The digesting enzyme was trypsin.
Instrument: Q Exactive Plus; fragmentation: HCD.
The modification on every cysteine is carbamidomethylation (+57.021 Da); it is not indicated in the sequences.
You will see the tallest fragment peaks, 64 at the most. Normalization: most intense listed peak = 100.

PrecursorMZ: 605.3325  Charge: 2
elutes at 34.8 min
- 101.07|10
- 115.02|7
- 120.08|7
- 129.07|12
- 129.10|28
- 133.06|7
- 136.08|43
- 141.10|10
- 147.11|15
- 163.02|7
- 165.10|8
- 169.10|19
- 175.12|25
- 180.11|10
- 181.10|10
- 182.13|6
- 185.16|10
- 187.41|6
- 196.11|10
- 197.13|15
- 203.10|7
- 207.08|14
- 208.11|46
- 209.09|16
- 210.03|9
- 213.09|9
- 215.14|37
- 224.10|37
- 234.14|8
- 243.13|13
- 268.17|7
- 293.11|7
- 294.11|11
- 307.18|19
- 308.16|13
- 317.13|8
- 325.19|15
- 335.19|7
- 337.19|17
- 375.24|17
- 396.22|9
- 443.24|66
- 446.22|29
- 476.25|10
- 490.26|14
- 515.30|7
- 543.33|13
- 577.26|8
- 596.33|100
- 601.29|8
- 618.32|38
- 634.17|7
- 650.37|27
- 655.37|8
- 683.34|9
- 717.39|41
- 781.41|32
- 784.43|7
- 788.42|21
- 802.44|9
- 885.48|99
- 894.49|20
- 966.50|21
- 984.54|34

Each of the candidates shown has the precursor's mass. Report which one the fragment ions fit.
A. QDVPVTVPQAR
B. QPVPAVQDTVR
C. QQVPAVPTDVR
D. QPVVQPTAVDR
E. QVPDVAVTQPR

B fits best.

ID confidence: 0.99
Matched peaks: a1 = 101.07, internal-PA-CO = 141.10, internal-PA = 169.10, y1 = 175.12, internal-PV = 197.13, b2-H2O = 208.11, b2-NH3 = 209.09, internal-VPA = 268.17, b3-H2O = 307.18, b3-NH3 = 308.16, b3 = 325.19, y3 = 375.24, internal-PAVQ = 396.22, y8 2+ = 443.24, b5-NH3 = 476.25, y4 = 490.26, parent-H2O 2+ = 596.33, y5-NH3 = 601.29, y5 = 618.32, y6 = 717.39, y7 = 788.42, y8 = 885.48, y9 = 984.54